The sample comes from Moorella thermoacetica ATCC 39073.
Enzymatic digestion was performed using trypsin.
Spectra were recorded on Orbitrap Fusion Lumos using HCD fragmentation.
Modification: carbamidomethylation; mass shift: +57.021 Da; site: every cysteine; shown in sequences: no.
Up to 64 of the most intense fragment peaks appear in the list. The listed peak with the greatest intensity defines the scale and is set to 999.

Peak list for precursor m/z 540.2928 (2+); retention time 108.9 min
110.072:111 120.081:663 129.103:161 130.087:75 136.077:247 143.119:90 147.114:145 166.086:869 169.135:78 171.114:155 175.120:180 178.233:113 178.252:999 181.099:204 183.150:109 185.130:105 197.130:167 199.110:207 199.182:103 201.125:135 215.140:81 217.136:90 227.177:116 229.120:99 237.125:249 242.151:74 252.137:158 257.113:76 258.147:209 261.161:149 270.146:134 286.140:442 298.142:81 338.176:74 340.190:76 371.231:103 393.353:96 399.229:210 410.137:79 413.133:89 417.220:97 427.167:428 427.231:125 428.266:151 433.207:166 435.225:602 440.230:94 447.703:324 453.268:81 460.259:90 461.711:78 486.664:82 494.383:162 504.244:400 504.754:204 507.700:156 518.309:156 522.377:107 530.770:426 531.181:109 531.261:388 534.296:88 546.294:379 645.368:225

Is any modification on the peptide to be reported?
None.

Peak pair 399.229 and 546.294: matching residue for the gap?
gap=147.065; residue=phenylalanine (F); residue mass=147.068

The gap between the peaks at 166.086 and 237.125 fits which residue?
The spacing of 71.039 matches alanine (A), whose residue mass is 71.037.

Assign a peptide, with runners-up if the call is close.
* DGLIFVPTAF (firm)

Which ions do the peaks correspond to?
120.081  imm F
166.086  y1
237.125  y2
252.137  internal-PTA-H2O
258.147  a3
270.146  internal-PTA
286.140  b3
338.176  y3
371.231  a4
399.229  b4
417.220  y4-H2O
435.225  y4
534.296  y5
546.294  b5
645.368  b6

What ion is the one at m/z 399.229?
You are looking at b4 at m/z 399.229, which corresponds to the first 4 residues (DGLI), charge 1+.

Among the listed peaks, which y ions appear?
y1, y2, y3, y4 and y5.

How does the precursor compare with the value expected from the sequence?
Calc. m/z 540.2922, error +1.1 ppm.